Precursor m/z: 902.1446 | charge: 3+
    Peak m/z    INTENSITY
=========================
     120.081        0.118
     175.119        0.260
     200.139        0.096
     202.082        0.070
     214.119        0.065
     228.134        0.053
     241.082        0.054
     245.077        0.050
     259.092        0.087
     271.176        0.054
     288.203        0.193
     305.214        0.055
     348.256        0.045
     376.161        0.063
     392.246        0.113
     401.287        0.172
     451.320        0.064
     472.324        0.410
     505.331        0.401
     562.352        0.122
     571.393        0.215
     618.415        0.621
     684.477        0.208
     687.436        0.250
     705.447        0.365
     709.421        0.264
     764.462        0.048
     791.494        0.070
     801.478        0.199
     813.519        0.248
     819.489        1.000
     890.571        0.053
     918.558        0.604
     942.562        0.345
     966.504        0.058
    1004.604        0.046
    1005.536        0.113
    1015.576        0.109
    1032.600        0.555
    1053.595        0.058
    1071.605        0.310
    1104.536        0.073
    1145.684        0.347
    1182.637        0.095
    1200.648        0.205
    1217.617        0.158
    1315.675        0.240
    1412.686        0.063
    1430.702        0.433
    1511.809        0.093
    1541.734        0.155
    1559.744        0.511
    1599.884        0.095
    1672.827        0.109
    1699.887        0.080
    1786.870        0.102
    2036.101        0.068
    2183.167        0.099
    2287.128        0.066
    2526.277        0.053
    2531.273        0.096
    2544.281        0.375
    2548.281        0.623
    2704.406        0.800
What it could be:
1) [+304.2071]-SLLSNVNIEDDEEEELVAIIR 0.99
Modified residues: a TMTpro tag on the N-terminus
Chemical formula: C110[13C]7H195N27[15N]2O43
Precursor error: -0.7 ppm
Explained intensity: 79%
Bonds covered: 20 of 20
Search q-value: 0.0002
Species: Rattus norvegicus
Precursor neutral mass: 2703.412 Da
Fragment ions:
* 175.119 = y1
* 200.139 = internal NI-28
* 202.082 = internal SN
* 214.119 = internal NV
* 228.134 = internal NI
* 241.082 = internal EE-18
* 245.077 = internal ED
* 259.092 = internal EE
* 271.176 = y2-17
* 288.203 = y2
* 305.214 = intact tag
* 392.246 = b1
* 401.287 = y3
* 472.324 = y4
* 505.331 = b2
* 571.393 = y5
* 618.415 = b3
* 684.477 = y6
* 687.436 = b4-18
* 705.447 = b4
* 791.494 = a5
* 801.478 = b5-18
* 813.519 = y7
* 819.489 = b5
* 918.558 = b6
* 942.562 = y8
* 1004.604 = a7
* 1015.576 = b7-17
* 1032.600 = b7
* 1053.595 = y9-18
* 1071.605 = y9
* 1145.684 = b8
* 1182.637 = y10-18
* 1200.648 = y10
* 1315.675 = y11
* 1412.686 = y12-18
* 1430.702 = y12
* 1541.734 = y13-18
* 1559.744 = y13
* 1672.827 = y14
* 1786.870 = y15
* 2287.128 = b18-17
* 2704.406 = parent

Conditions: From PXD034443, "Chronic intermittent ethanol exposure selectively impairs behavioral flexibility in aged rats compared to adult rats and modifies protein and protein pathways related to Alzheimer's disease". Source organism: Rattus norvegicus. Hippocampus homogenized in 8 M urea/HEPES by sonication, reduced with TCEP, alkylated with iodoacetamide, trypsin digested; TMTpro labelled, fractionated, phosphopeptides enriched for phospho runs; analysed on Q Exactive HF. Sample details: material: hippocampus; time: young adult (8 weeks old at start); tmt mix: ethanol gavage and water gavage rats; fraction: 17. Digestion enzyme: trypsin. Analysis was carried out on Q Exactive HF.